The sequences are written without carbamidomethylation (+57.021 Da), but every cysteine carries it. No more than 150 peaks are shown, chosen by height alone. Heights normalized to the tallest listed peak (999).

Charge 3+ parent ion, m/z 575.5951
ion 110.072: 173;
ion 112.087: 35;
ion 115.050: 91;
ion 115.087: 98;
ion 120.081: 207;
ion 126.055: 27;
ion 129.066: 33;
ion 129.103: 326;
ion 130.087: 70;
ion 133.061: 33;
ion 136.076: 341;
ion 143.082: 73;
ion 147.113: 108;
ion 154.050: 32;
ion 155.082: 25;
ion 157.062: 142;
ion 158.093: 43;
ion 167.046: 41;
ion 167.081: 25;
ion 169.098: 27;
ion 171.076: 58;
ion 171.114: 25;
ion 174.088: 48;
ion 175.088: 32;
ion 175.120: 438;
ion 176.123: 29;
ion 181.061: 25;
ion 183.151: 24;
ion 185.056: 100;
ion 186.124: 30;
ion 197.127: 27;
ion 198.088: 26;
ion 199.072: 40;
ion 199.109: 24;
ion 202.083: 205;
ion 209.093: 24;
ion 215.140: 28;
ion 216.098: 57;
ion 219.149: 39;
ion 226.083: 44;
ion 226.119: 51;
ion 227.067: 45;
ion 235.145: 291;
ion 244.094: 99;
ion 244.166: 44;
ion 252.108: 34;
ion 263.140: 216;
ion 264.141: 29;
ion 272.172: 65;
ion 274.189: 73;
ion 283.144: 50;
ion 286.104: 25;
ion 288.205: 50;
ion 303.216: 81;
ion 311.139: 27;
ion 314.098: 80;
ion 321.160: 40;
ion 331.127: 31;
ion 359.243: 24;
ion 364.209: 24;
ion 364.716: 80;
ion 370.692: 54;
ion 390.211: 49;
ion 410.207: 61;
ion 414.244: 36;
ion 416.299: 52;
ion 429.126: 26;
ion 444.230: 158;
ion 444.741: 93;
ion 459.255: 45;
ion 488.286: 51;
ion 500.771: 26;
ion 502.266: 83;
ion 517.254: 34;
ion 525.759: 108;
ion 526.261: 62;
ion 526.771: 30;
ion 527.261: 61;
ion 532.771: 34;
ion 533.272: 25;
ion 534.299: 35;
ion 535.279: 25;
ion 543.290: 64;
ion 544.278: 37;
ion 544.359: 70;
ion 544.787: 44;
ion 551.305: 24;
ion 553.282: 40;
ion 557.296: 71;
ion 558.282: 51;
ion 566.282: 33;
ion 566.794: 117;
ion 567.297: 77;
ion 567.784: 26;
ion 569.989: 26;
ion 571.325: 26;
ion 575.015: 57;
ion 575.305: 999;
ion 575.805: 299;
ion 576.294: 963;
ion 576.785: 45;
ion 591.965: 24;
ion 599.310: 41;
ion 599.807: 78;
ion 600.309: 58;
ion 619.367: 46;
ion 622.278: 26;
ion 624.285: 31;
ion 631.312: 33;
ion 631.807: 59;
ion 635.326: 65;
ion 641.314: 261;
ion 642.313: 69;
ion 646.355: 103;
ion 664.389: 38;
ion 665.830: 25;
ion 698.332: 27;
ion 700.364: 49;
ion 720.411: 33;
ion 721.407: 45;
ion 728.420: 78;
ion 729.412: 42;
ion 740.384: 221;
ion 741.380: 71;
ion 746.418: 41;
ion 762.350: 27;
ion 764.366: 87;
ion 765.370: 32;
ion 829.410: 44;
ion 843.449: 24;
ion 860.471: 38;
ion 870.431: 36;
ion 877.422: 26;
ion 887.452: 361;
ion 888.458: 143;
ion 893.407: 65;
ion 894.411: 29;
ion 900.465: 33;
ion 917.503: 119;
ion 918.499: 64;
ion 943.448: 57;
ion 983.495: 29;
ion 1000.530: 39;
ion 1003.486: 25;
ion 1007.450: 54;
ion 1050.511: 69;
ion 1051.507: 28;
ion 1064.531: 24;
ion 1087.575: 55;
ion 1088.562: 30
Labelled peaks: 175.120 (y1); 303.216 (y2); 416.299 (y3); 544.359 (y4); 860.471 (y6); 917.503 (y7); 459.255 (y7^2); 1064.531 (y8); 532.771 (y8^2); 762.350 (y12^2); 202.083 (b2); 331.127 (b3); 158.093 (y1-NH3); 729.412 (y5-NH3); 843.449 (y6-NH3); 900.465 (y7-NH3); 1000.530 (y8-CH4SO); 500.771 (y8-CH4SO^2); 1087.575 (y9-CH4SO); 631.312 (y10-H2O^2); 631.807 (y10-NH3^2); 185.056 (b2-NH3); 314.098 (b3-NH3); 429.126 (b4-NH3); 174.088 (a2); 112.087 (imm(R-NH3)); 176.123 (y1 M+1); 533.272 (y8^2 M+1); 918.499 (y7 M+1)
Top hit: SNEDQSM[+15.9949]GNW[+15.9949]QIKR, probability 0.75
Observed mass: 1723.763 Da

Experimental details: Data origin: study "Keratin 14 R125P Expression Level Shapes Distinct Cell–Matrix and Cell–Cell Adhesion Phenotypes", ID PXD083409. The sample analysed here came from Homo sapiens. Recorded for this sample: material: integrin adhesion complexes from keratinocytes; time: 72 h culture; extract: DTBP-crosslinked integrin adhesion complex isolation, in-gel trypsin digestion. Protease used: trypsin. For these measurements the instrument was Q Exactive HF.